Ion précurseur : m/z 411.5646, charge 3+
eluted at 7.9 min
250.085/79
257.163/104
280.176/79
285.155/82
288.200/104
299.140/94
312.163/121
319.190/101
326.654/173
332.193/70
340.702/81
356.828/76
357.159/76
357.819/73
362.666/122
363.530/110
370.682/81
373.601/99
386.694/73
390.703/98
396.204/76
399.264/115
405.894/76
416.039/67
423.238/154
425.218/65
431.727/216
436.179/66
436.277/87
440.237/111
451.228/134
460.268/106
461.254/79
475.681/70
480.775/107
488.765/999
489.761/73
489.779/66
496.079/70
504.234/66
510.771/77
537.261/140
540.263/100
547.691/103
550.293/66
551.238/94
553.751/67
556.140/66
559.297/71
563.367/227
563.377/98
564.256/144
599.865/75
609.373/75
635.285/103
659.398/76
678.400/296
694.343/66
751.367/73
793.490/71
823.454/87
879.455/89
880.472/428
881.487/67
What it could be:
1. QKPGGSDFLRK: 90%
Monoisotopic mass: 1231.6673 Da; Mass error: +3.8 ppm; Explained intensity: 34%; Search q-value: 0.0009; Neutral mass: 1231.672 Da
Fragment matches: 488.765 y9²⁺, 678.400 y5, 563.367 y4, 431.727 y8-NH3²⁺, 326.654 b7-H2O²⁺, 451.228 b5-NH3, 399.264 y3-NH3, 440.237 y8²⁺, 257.163 b2, 879.455 y8, 405.894 parent-NH3³⁺

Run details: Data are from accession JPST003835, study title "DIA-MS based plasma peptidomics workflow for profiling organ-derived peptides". The sample is from Mus musculus. Sample conditions: material: kidney; extract: endogenous peptide extract. The peptides were measured without protease digestion. Tandem mass spectra were obtained on timsTOF HT.